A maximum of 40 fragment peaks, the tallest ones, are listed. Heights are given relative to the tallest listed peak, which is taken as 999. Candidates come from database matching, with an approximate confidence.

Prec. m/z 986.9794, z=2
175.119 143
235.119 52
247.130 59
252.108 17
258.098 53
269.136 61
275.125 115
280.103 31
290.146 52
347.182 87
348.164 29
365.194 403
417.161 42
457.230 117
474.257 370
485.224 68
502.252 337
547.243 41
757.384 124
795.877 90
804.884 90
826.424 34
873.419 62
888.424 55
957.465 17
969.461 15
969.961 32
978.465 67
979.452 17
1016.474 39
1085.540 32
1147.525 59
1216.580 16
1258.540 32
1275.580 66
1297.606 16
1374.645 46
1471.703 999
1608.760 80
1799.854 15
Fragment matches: 175.119 y1 +R; 290.146 y2 +D; 547.243 y5 +GAE; 757.384 y7 +PI; 888.424 y8 +M; 1016.474 y9 +Q; 1147.525 y10 +M; 1275.580 y11 +Q; 1374.645 y12 +V; 1471.703 y13 +P; 1608.760 y14 +H; 804.884 y14^2+; 873.419 y15^2+ +H; 365.194 b3 +LNH; 502.252 b4 +H; 826.424 b7 +PVQ; 957.465 b8 +M; 1085.540 b9 +Q; 1216.580 b10 +M; 795.877 y14-H2O^2+; 347.182 b3-H2O; 348.164 b3-NH3; 485.224 b4-NH3; 474.257 a4; 978.465 prec-NH3^2+; 235.119 internal-HP; 247.130 internal-HH-CO; 252.108 internal-NH; 275.125 internal-HH
ID: LNHHPVQMQMPIGAEDR 99%
Elemental formula: C83H133N27O25S2
Monoisotopic mass: 1971.9407 Da
Mass error: +1.8 ppm
Bond coverage: 12 of 16
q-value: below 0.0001
Protein match: Elongation factor G 1 (fusA1, Q1D9P5)
Location: 158-174
Taxon: Myxococcus xanthus
Precursor neutral mass: 1971.944 Da
Residues whose order the peaks leave open: L1-N2, P11-I12, G13-E15

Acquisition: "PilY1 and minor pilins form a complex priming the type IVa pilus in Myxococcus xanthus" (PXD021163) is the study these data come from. The sample originates from Myxococcus xanthus DK 1622. The sample: strain: DK1622 derivative. Protein digestion was performed with trypsin. Acquisition was done on Q Exactive.